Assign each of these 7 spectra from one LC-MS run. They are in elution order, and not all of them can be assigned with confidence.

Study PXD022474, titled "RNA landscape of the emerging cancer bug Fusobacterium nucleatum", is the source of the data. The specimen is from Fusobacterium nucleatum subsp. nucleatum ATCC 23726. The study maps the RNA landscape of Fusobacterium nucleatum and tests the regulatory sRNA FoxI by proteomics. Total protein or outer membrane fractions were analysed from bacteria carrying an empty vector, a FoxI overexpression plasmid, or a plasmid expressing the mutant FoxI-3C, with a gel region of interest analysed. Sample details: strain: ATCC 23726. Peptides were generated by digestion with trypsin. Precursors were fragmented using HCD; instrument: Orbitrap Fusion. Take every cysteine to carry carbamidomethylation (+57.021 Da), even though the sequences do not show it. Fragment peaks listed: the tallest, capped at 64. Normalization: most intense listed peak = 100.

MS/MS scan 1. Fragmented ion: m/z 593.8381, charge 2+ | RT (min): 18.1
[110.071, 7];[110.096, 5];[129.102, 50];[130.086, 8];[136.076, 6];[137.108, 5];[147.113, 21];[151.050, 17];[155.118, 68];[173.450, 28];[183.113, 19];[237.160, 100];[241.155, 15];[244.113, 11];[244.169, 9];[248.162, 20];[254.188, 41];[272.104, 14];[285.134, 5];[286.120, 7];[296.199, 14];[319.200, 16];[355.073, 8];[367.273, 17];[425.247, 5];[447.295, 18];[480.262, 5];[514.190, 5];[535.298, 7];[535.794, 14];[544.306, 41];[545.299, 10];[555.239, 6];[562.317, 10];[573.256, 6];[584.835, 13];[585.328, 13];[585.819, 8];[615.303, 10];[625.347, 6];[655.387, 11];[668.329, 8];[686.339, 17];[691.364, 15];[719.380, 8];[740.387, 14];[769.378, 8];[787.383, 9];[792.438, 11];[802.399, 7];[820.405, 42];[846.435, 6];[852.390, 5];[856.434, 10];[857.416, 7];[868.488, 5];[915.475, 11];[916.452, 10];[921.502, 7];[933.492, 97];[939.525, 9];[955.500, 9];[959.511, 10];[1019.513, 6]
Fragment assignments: 147.11 is y(1), 248.16 is y(2), 319.20 is y(3), 447.30 is y(4), 562.32 is y(5), 691.36 is y(6), 820.41 is y(7), 933.49 is y(8), 254.19 is b(2), 367.27 is b(3), 740.39 is b(6), 868.49 is b(7), 939.53 is b(8), 129.10 is y(1)-H2O, 130.09 is y(1)-NH3, 544.31 is y(5)-H2O, 545.30 is y(5)-NH3, 802.40 is y(7)-H2O, 915.48 is y(8)-H2O, 237.16 is b(2)-NH3, 921.50 is b(8)-H2O, 584.84 is prec-H2O^2, 585.33 is prec-NH3^2
Best match: (+26)-VKIEEDKATK
ID confidence: leaning

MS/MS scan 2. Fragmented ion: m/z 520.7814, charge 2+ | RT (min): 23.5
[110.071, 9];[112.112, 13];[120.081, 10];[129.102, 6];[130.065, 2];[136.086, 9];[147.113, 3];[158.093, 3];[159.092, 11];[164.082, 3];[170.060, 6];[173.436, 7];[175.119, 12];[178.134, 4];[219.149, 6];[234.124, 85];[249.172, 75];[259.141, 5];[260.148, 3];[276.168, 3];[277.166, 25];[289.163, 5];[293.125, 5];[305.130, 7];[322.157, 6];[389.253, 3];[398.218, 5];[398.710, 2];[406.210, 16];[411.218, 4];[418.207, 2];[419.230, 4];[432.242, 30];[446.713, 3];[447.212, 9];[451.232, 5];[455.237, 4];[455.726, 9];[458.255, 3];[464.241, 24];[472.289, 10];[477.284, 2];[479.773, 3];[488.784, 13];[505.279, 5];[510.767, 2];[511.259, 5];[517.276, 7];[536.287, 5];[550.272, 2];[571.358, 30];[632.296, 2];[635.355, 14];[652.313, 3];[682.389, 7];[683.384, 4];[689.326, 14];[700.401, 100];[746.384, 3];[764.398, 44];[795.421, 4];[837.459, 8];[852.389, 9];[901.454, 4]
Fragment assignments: 175.12 is y(1), 276.17 is y(2), 389.25 is y(3), 536.29 is y(4), 635.36 is y(5), 764.40 is y(6), 901.45 is y(7), 451.23 is y(7)^2, 277.17 is b(2), 406.21 is b(3), 505.28 is b(4), 652.31 is b(5), 158.09 is y(1)-NH3, 259.14 is y(2)-NH3, 472.29 is y(4)-CH4SO, 571.36 is y(5)-CH4SO, 700.40 is y(6)-CH4SO, 746.38 is y(6)-H2O, 837.46 is y(7)-CH4SO, 419.23 is y(7)-CH4SO^2, 112.11 is a(1), 249.17 is a(2), 477.28 is a(4), 488.78 is prec-CH4SO^2, 110.07 is imm(H)
Best match: (+26)-IHEVM(ox)ITR
ID confidence: fairly confident
Modified residues: an acetaldehyde adduct on the N-terminus and oxidation on M5 | Cleavages seen: 7 of 7 | From protein: UDP-N-acetylglucosamine 4,6-dehydratase (pseB, D5RFG3)

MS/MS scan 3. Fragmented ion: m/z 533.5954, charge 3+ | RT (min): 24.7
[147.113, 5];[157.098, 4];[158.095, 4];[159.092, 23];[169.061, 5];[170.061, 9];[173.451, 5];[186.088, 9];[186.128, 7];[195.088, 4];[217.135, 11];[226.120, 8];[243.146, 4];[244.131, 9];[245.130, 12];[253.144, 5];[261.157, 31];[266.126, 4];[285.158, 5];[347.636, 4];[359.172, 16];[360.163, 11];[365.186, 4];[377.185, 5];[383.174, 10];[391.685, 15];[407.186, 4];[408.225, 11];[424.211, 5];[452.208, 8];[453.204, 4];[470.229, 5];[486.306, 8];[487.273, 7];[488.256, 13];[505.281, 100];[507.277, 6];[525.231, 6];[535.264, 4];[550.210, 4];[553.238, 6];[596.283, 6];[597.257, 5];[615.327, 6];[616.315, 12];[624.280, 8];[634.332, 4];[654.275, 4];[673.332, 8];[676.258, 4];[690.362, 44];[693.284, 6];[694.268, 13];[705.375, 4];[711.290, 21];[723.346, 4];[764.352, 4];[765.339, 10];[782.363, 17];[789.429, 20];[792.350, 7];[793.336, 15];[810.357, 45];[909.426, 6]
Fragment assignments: 147.11 is y(1), 261.16 is y(2), 408.23 is y(3), 505.28 is y(4), 253.14 is y(4)^2, 690.36 is y(6), 789.43 is y(7), 452.21 is b(4), 654.28 is b(6), 711.29 is b(7), 810.36 is b(8), 909.43 is b(9), 596.28 is b(12)^2, 243.15 is y(2)-H2O, 244.13 is y(2)-NH3, 487.27 is y(4)-H2O, 488.26 is y(4)-NH3, 616.32 is y(5)-NH3, 673.33 is y(6)-NH3, 550.21 is b(5)-NH3, 693.28 is b(7)-H2O, 694.27 is b(7)-NH3, 347.64 is b(7)-NH3^2, 792.35 is b(8)-H2O, 793.34 is b(8)-NH3, 424.21 is a(4), 782.36 is a(8), 157.10 is int(GV), 158.10 is int(GQ-CO), 186.09 is int(GQ), 195.09 is int(GH), 217.14 is int(PF-CO), 226.12 is int(QP), 245.13 is int(PF), 266.13 is int(AGH), 285.16 is int(VGQ), 359.17 is int(PFN), 159.09 is imm(W)
Best match: WAGHN(deam)SGVVGQPFNK
ID confidence: confident
Modified residues: deamidation on N5 | Cleavages seen: 9 of 14 | From protein: Major outer membrane protein (HMPREF0397_1003, D5RCR8)

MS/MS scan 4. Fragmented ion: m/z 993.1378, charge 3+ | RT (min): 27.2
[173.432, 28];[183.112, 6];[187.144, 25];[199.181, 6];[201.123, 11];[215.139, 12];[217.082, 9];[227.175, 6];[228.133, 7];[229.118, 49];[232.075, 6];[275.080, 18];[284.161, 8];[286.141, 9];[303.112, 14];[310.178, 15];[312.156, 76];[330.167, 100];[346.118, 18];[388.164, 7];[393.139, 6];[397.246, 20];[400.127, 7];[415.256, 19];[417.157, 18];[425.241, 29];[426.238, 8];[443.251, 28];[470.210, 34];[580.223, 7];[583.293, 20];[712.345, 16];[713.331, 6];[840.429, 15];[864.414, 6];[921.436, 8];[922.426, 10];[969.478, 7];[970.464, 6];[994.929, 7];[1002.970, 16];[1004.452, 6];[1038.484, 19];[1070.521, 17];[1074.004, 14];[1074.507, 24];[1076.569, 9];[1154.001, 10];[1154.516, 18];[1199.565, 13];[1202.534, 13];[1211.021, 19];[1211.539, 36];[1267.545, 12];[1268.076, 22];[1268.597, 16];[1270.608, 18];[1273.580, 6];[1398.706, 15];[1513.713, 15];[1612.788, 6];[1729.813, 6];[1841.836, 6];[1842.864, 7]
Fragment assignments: 310.18 is y(2), 470.21 is y(3), 583.29 is y(4), 712.35 is y(5), 840.43 is y(6), 969.48 is y(7), 1070.52 is y(8), 1199.57 is y(9), 1270.61 is y(10), 1398.71 is y(11), 1513.71 is y(12), 1612.79 is y(13), 864.41 is y(14)^2, 1841.84 is y(15), 921.44 is y(15)^2, 1002.97 is y(16)^2, 1038.48 is y(17)^2, 1074.00 is y(18)^2, 1211.54 is y(20)^2, 1268.08 is y(21)^2, 229.12 is b(2), 330.17 is b(3), 443.25 is b(4), 1202.53 is y(20)-H2O^2, 312.16 is b(3)-H2O, 425.24 is b(4)-H2O, 201.12 is a(2), 415.26 is a(4), 187.14 is int(TI-CO), 199.18 is int(II-CO), 215.14 is int(TI), 217.08 is int(DT), 227.18 is int(II), 232.08 is int(CA), 303.11 is int(CAA), 393.14 is int(YND), 1074.51 is y(18)^2 isotope
Best match: IDTIIN(deam)CAAYNDVDKAETEKELCYK
ID confidence: tentative
Not ruled out: IDTIINCAAYNDVDKAETEKELCYK with an M+1 precursor (tentative)
From protein: dTDP-4-dehydrorhamnose reductase (rfbD, D5RFH7)

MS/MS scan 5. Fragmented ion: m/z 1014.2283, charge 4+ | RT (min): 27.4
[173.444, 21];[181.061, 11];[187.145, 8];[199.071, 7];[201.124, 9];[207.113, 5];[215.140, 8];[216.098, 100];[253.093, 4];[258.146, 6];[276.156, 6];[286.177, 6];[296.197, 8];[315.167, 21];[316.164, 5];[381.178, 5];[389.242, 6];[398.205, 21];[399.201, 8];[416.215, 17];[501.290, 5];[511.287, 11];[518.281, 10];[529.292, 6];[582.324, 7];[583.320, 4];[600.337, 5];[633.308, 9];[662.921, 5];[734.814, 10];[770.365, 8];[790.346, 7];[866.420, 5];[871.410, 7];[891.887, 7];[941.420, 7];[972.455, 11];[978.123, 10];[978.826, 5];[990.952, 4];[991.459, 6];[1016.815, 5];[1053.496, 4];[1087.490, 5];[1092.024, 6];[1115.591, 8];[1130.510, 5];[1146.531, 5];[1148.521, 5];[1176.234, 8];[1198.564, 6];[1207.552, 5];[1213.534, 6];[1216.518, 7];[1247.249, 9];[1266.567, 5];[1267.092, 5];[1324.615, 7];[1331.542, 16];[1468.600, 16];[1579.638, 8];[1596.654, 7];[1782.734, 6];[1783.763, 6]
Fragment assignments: 276.16 is y(2), 389.24 is y(3), 518.28 is y(4), 633.31 is y(5), 770.37 is y(6), 871.41 is y(7), 972.46 is y(8), 1087.49 is y(9), 1216.52 is y(10), 1331.54 is y(11), 1468.60 is y(12), 734.81 is y(12)^2, 1596.65 is y(13), 891.89 is y(15)^2, 941.42 is y(16)^2, 990.95 is y(17)^2, 1148.52 is y(20)^2, 216.10 is b(2), 315.17 is b(3), 416.22 is b(4), 529.29 is b(5), 600.34 is b(6), 258.15 is y(2)-H2O, 1579.64 is y(13)-NH3, 199.07 is b(2)-NH3, 398.21 is b(4)-H2O, 511.29 is b(5)-H2O, 582.32 is b(6)-H2O, 583.32 is b(6)-NH3, 187.15 is int(TL-CO), 201.12 is int(VT), 215.14 is int(TL), 253.09 is int(DH), 286.18 is int(TLA), 991.46 is y(17)^2 isotope
Best match: SQVTLAYDEN(deam)GKVDHVDSIVVSVQHDEDTTHDEIEK with an M+1 precursor
ID confidence: fairly confident
Modified residues: deamidation on N10 | Cleavages seen: 21 of 35 | From protein: S-adenosylmethionine synthase (metK, Q8RGE5)

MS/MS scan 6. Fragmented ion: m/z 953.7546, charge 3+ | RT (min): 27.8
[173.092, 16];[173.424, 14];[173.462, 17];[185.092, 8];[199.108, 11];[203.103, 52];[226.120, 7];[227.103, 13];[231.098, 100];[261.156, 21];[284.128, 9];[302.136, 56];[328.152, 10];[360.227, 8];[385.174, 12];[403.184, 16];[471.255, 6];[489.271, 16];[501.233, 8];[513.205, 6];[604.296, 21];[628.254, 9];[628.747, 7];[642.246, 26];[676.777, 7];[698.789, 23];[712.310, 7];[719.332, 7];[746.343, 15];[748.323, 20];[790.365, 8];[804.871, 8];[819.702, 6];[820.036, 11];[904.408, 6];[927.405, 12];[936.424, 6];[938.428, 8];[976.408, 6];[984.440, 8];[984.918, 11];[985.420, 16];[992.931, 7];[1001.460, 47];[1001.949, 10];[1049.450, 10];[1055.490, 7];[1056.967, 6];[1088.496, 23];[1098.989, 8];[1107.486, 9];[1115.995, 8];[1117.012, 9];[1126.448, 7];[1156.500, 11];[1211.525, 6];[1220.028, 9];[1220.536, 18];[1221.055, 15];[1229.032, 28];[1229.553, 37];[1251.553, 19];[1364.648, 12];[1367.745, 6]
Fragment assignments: 261.16 is y(2), 360.23 is y(3), 489.27 is y(4), 604.30 is y(5), 719.33 is y(6), 790.37 is y(7), 904.41 is y(8), 1001.46 is y(9), 501.23 is y(9)^2, 1088.50 is y(10), 1251.55 is y(11), 1364.65 is y(12), 1116.00 is y(20)^2, 1229.03 is y(22)^2, 231.10 is b(2), 302.14 is b(3), 403.18 is b(4), 471.26 is y(4)-H2O, 992.93 is y(18)-NH3^2, 1056.97 is y(19)-NH3^2, 1107.49 is y(20)-NH3^2, 1220.03 is y(22)-H2O^2, 1220.54 is y(22)-NH3^2, 284.13 is b(3)-H2O, 385.17 is b(4)-H2O, 712.31 is b(7)-H2O, 984.44 is b(10)-H2O, 985.42 is b(10)-NH3, 203.10 is a(2), 173.09 is int(AT), 185.09 is int(SP), 199.11 is int(TP), 227.10 is int(PE), 328.15 is int(TPE)
Best match: TEATPETQGSNELVIYSPNADDEVNK and a calcium ion in place of two protons (+37.947 Da), position not fixed by the fragments
ID confidence: fairly confident
From protein: ABC transporter, solute-binding protein (HMPREF0397_0709, D5RBX4)

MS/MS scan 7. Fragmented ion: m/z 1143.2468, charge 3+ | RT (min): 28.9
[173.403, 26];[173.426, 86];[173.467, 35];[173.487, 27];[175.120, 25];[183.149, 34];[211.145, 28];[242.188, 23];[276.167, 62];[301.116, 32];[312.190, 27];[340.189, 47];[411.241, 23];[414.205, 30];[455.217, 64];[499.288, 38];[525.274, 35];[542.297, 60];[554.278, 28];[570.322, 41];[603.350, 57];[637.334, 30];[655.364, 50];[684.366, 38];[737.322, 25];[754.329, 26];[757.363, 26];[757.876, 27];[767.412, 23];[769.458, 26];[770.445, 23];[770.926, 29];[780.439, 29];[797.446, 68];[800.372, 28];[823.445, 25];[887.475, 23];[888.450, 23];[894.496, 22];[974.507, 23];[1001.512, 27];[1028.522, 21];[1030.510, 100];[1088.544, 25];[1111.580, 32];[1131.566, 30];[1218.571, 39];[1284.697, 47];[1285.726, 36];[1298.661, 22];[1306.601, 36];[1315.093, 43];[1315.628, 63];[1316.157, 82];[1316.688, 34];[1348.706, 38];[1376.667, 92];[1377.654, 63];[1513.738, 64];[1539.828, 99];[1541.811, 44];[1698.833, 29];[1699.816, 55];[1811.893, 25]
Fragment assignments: 175.12 is y(1), 276.17 is y(2), 603.35 is y(5), 1030.51 is y(9), 1131.57 is y(10), 1376.67 is y(13), 1513.74 is y(14), 757.36 is y(14)^2, 1698.83 is y(16), 1811.89 is y(17), 499.29 is b(5), 570.32 is b(6), 684.37 is b(7), 797.45 is b(8), 894.50 is b(9), 1306.60 is y(24)-NH3^2, 780.44 is b(8)-NH3, 769.46 is a(8), 301.12 is int(DAN), 340.19 is int(PLE), 455.22 is int(PLED)
Best match: AALKDANIPLEDVTYINAHGTSTPTNDVVETR with an M+2 precursor
ID confidence: leaning
Not ruled out: AALKDANIPLEDVTYIN(deam)AHGTSTPTNDVVETR with an M+1 precursor (doubtful)
From protein: 3-oxoacyl-[acyl-carrier-protein] synthase 2 (fabF, D5RC74)